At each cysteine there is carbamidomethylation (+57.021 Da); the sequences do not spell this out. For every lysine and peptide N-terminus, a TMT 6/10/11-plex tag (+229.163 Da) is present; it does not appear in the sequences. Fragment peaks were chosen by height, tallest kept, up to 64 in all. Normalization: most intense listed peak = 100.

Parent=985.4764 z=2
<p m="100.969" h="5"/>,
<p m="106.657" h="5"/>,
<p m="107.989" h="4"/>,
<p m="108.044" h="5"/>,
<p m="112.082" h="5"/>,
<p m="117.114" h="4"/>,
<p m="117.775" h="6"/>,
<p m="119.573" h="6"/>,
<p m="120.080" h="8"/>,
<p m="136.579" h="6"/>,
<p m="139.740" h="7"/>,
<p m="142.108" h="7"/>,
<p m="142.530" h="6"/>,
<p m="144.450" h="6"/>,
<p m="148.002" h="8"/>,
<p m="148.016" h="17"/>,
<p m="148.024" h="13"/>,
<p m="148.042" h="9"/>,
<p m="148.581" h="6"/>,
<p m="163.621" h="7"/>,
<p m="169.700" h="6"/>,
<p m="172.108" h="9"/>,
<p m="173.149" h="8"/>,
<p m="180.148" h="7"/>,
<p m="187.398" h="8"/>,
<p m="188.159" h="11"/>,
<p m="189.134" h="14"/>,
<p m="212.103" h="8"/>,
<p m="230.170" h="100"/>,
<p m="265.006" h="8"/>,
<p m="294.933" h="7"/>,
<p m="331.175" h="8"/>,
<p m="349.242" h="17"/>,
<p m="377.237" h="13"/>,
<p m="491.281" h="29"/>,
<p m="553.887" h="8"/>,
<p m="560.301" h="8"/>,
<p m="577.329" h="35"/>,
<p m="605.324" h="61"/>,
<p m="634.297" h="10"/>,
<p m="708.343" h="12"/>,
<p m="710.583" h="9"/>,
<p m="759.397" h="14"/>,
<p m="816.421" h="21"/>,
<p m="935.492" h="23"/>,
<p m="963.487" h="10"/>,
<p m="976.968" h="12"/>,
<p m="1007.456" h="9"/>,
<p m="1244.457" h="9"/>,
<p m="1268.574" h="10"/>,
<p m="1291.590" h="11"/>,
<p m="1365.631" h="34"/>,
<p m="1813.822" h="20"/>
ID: FGGNPGGFGNQGGFGNSR[Methyl]
P(correct): 0.90
Alternative assignments: n/a
Modified residues: methylation on R18
Chemical formula: C83[13C]4H125N26[15N]O26
Monoisotopic mass: 1968.9394 Da
Backbone bonds with an ion: 9 of 17
Precursor neutral mass: 1968.938 Da
Ions assigned:
m/z 120.080: immonium F
m/z 172.108: y1-NH3
m/z 189.134: y1
m/z 212.103: internal PGG
m/z 230.170: cleaved tag
m/z 349.242: a1
m/z 377.237: b1
m/z 491.281: b3
m/z 577.329: a4
m/z 605.324: b4
m/z 634.297: y6-NH3
m/z 708.343: y7
m/z 759.397: b6
m/z 816.421: b7
m/z 935.492: a8
m/z 963.487: b8
m/z 976.968: precursor-NH3++
m/z 1007.456: y10
m/z 1268.574: y13
m/z 1365.631: y14

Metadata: The sample was taken from Mus musculus. The sample: strain: C57BL/6J; genotype: wild type. The sample was digested using trypsin. The data come from Orbitrap Fusion Lumos.